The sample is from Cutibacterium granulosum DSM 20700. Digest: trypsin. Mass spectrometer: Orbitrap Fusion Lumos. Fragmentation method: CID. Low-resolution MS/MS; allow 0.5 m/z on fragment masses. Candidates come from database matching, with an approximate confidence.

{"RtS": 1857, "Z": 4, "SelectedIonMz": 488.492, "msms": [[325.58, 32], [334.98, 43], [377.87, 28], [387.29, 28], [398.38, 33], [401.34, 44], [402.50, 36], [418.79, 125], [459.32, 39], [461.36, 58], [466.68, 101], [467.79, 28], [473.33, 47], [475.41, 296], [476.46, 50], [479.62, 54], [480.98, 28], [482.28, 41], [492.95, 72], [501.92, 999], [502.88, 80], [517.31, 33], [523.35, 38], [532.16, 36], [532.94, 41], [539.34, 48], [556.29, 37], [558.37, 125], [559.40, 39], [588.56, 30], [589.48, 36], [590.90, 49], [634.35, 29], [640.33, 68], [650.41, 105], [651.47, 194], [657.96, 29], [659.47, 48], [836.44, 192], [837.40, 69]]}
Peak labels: 501.92: y8 2+, 558.37: y9 2+ +L, 651.47: y10 2+ +W, 650.41: b5, 836.44: b6 +W, 418.79: b6 2+, 475.41: b7 2+ +L, 466.68: b7-H2O 2+ or b7-NH3 2+, 837.40: b6 isotope
Best match: IM(ox)NFQWLPPSHYHHK [90%]
Mods: oxidation on M2
Formula: C92H127N25O21S
Theoretical neutral mass: 1949.9359 Da
Intensity explained: 63%
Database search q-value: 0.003
Source protein: Glycosyltransferase family 1 protein (L860_04240, A0A9X5LUZ8)
Taxon: Cutibacterium granulosum
Observed mass: 1949.939 Da